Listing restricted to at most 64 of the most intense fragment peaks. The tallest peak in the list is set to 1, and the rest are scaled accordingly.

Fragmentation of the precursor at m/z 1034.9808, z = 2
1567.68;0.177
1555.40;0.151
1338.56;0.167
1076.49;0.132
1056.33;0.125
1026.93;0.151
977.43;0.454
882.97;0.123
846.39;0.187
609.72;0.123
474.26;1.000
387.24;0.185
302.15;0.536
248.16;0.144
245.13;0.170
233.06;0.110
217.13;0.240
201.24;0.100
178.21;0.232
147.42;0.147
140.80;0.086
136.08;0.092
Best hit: PFGLSTENFVMEQDPETK - 90%
Formula: C91H137N21O32S | Calculated monoisotopic mass: 2067.9459 Da | Precursor error: +0.5 ppm | Cleavages seen: 8 of 17 | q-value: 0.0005
Ions assigned: a2 = 217.13, b2 = 245.13, y2 = 248.16, b3 = 302.15, y4 = 474.26, b8 = 846.39, y8 = 977.43, y9 = 1076.49, y13 = 1567.68

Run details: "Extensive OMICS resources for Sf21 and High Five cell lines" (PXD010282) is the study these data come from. Species listed for the study: Spodoptera frugiperda and Trichoplusia ni. The sample: strain: High Five; material: cells; extract: tryptic peptides, high pH reversed-phase prefractionated; method: MaxQuant Andromeda peak list, HCD FTMS. Proteolysis was carried out with trypsin. Processing: isotope clusters collapsed and converted to charge 1; other peaks left as measured.